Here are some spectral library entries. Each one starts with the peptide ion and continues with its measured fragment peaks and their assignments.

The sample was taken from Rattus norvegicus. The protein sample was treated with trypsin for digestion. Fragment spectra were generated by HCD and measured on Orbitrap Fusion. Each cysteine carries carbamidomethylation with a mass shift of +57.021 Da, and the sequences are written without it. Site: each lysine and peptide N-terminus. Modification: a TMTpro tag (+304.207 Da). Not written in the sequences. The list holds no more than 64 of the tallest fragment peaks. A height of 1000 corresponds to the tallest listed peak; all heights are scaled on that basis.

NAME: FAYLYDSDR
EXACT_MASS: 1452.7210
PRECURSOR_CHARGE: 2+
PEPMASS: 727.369
m/z | norm. int. | annotation
120.081 | 185 | imm F
136.076 | 239 | imm Y
157.108 | 30 | y1-H2O+
158.056 | 39 | 
158.092 | 186 | y1-NH3+
175.119 | 1000 | y1+
187.071 | 29 | 
203.066 | 52 | internal DS
207.113 | 45 | internal AY-CO
212.103 | 29 | 
212.466 | 185 | 
213.087 | 32 | 
222.157 | 25 | 
230.170 | 191 | 
232.177 | 59 | 
233.180 | 71 | 
235.108 | 71 | internal AY
248.194 | 40 | 
249.160 | 66 | internal YL-CO
255.109 | 32 | 
273.119 | 54 | y2-NH3+
277.155 | 42 | internal YL
279.098 | 33 | internal YD
290.146 | 38 | y2+
300.083 | 26 | 
305.214 | 239 | intact tag
323.224 | 52 | 
348.192 | 48 | internal AYL
359.167 | 58 | y3-H2O+
360.151 | 61 | y3-NH3+
368.228 | 104 | 
377.178 | 875 | y3+
382.176 | 26 | 
388.288 | 74 | 
392.182 | 31 | internal LYD
395.190 | 26 | 
424.288 | 123 | a1+
451.320 | 432 | 
452.283 | 289 | b1+
475.178 | 68 | y4-NH3+
492.205 | 46 | y4+
498.288 | 28 | 
523.320 | 211 | b2+
530.259 | 28 | 
563.356 | 35 | 
579.379 | 25 | 
580.383 | 35 | 
638.243 | 36 | y5-NH3+
655.269 | 35 | y5+
658.388 | 85 | a3+
686.383 | 274 | b3+
692.415 | 45 | 
799.468 | 125 | b4+
931.415 | 32 | y7+
1002.452 | 56 | y8+
1077.556 | 30 | b6+
1149.521 | 25 | 
1278.574 | 45 | 
1279.581 | 99 | 
1292.595 | 30 | 
1293.592 | 66 | 
1295.603 | 149 | 
1296.605 | 156 | 
1297.603 | 271 | 
Confidence: very high